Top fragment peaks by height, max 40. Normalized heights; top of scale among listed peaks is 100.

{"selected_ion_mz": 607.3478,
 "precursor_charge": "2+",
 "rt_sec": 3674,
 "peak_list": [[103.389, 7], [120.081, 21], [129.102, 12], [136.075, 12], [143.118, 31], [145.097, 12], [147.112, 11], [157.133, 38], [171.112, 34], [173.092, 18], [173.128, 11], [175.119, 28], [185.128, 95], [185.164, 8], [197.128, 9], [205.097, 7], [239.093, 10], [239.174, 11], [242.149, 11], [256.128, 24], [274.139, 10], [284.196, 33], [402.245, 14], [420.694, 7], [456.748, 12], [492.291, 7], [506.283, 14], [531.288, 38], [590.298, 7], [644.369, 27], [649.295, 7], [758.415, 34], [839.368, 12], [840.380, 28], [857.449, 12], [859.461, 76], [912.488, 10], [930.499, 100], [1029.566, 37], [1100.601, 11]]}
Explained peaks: 175.119 is y1, 402.245 is y3, 531.288 is y4, 644.369 is y5, 758.415 is y6, 859.461 is y7, 930.499 is y8, 1029.566 is y9, 1100.601 is y10, 185.128 is b2, 284.196 is b3, 912.488 is y8-H2O, 456.748 is y8-H2O^2, 506.283 is y9-H2O^2, 157.133 is a2, 143.118 is internal AV-CO, 145.097 is internal AT-CO, 171.112 is internal AV, 173.092 is internal AT, 242.149 is internal AVA
Call: LAVATNLEQVR [firm]
Formula: C52H92N16O17; Calculated mass: 1212.6826 Da; Matched intensity: 74%; Protein: U3 small nucleolar RNA-associated protein 13 C-terminal domain-containing protein (AXG93_1163s1100, A0A176VY47); Protein positions: 361-371; Organism: Marchantia polymorpha; Residues whose order the peaks leave open: Q9-V10

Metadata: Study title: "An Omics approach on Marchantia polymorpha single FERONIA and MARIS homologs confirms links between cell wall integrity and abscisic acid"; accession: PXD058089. The sample was taken from Marchantia polymorpha. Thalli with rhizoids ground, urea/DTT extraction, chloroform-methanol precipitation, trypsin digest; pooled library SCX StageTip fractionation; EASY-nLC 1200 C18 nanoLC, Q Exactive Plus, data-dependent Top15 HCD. The sample: run type: fraction series; material: thallus with rhizoids; pooled conditions: Tak-1, Tak-2, Mpfer-1, Mpmri-1; extract: strong cation exchange fractionation; fraction: SCX fraction 5. Proteins were proteolysed with trypsin. Spectra from Q Exactive Plus, fragmentation method HCD.